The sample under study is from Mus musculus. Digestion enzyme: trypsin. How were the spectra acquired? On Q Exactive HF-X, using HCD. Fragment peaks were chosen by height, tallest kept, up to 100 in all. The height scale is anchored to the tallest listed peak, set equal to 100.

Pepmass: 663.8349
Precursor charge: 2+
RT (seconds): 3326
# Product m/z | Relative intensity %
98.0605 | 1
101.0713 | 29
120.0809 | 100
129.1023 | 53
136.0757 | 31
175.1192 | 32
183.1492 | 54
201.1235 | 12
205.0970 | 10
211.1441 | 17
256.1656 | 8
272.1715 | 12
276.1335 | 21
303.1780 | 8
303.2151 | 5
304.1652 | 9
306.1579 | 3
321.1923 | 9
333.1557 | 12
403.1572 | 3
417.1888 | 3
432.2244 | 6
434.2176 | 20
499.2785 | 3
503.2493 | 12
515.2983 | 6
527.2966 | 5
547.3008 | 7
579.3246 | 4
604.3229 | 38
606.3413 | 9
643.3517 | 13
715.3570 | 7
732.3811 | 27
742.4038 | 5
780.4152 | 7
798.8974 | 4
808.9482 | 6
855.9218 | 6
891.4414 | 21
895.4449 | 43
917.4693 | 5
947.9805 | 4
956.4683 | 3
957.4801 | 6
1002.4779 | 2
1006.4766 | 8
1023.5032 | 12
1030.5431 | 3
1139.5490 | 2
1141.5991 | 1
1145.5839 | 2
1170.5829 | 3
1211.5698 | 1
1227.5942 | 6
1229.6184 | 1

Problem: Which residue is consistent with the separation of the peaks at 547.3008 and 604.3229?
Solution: For a gap of 57.0221, the match is glycine (G), with residue mass 57.0215.

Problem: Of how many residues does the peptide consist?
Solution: Length: 11 residues.

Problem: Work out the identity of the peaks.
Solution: y1 +R 175.12, y2 +Q 303.18, y3 +M 434.22, y4 +I 547.30, y5 +G 604.32, y6 +Q 732.38, y7 +Y 895.44, y8 +Q 1023.50, y10 +GF 1227.59, b3 +VGF 304.17, b4 +Q 432.22, y3-NH3 417.19, y6-NH3 715.36, b9-H2O 1006.48, a2 129.10, internal GF 205.10, internal FQ 276.13, internal GFQ 333.16, imm Q 101.07, imm F 120.08, imm Y 136.08

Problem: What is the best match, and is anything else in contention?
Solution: VGFQYQGIMQR - confident, 99%